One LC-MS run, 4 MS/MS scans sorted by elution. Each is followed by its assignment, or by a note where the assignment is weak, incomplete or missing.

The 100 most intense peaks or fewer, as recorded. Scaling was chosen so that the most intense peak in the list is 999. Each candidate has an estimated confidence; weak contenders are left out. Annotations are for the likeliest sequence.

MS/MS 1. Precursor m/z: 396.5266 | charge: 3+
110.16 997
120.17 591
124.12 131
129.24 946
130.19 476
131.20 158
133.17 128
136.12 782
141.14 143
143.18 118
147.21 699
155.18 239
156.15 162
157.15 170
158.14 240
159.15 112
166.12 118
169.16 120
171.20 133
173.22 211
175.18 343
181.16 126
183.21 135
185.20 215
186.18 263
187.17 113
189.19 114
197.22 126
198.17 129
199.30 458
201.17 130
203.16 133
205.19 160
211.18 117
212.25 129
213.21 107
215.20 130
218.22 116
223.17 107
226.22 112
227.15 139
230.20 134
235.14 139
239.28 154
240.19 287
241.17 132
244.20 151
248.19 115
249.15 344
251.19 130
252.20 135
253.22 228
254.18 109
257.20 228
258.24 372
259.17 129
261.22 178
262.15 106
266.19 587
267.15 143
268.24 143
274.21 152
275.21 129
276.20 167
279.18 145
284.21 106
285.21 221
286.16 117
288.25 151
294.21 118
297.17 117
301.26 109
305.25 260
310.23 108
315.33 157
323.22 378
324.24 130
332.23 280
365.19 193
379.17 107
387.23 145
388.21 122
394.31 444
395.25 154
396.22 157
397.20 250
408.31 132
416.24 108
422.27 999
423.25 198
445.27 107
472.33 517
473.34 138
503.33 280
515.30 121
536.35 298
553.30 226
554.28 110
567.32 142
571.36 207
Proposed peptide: unidentified

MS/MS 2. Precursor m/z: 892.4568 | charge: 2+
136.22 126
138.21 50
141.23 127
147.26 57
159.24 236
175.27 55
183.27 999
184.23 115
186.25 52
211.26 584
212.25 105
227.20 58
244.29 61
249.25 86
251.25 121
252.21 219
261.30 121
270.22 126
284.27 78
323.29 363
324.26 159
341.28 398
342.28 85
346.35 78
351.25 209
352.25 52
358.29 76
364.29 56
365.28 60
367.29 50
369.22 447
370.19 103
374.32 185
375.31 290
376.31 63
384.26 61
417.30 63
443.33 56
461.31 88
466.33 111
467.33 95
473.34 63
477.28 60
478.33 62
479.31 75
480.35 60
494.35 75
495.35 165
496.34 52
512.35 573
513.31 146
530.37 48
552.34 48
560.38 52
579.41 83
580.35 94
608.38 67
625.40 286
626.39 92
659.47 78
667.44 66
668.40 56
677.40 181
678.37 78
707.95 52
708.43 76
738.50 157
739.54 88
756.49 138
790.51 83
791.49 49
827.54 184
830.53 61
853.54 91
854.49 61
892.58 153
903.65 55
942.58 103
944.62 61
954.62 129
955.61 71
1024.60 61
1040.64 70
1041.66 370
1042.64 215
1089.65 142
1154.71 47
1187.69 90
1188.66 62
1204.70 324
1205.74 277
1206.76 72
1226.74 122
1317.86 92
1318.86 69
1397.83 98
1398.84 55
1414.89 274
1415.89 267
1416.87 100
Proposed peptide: no peptide assigned

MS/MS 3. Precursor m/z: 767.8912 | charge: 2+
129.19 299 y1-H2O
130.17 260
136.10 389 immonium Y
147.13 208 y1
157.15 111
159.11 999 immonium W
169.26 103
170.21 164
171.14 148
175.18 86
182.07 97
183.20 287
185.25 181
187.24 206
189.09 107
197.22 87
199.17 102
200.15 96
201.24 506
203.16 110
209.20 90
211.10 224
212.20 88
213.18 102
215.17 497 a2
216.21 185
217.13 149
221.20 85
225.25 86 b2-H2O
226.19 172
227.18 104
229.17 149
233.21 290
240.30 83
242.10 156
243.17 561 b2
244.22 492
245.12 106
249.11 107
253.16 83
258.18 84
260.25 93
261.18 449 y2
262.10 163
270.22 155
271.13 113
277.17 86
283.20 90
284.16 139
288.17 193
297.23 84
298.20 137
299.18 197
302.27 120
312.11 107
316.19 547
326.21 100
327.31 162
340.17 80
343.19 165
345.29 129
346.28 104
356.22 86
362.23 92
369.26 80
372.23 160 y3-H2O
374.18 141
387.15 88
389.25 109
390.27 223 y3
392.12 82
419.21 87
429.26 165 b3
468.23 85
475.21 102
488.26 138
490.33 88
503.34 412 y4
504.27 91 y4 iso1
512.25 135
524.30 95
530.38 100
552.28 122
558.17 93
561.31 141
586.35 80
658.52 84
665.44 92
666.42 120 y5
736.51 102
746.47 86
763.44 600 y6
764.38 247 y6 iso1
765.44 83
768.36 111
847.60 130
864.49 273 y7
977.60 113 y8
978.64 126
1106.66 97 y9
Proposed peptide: IEWEITPYIENK, 0.99
Calculated mass: 1533.7715 Da | Precursor mass error: -2.4 ppm | Species: Apis mellifera | Stretches of unproven order: I1-E2

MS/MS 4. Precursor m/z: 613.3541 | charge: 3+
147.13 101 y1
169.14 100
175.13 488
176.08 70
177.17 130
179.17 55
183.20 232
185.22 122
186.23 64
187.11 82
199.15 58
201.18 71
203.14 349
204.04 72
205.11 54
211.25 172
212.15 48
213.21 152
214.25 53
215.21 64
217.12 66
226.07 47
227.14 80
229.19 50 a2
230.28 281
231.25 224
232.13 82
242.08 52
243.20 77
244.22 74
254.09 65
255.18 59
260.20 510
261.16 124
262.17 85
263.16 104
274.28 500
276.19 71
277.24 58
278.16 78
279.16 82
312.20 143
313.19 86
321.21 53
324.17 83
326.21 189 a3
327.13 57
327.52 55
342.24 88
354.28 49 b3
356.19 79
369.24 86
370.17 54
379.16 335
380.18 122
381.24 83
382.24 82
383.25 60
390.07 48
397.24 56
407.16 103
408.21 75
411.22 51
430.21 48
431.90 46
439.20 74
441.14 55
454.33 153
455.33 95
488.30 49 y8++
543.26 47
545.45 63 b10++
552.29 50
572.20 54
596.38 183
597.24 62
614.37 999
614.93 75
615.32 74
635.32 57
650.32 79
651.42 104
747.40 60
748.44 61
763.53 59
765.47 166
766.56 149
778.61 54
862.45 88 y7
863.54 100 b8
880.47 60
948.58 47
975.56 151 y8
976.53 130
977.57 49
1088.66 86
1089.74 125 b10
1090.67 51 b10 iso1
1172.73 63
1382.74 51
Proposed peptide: KQPPALVEILNNLFNK, 0.40

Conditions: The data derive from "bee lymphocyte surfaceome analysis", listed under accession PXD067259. Sample: Apis mellifera. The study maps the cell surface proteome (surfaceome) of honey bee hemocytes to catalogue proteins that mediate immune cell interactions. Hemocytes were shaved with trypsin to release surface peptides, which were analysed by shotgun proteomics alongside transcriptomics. Hemolymph hemocytes pelleted, washed with EDTA-DPBS or EDTA-ABC, cell-surface shaving with trypsin 1 h at 37°C, supernatant further digested 16 h, Omix tip cleanup; nano LC (uPAC column) on Orbitrap Exploris 240, 60 min DDA shotgun. Recorded for this sample: material: hemocytes; extract: cell-surface tryptic shaving peptides. Proteolytic enzyme: trypsin. Spectra from Orbitrap Exploris 240, fragmentation method HCD. Fragments were measured at unit resolution, so match them within 0.5 m/z.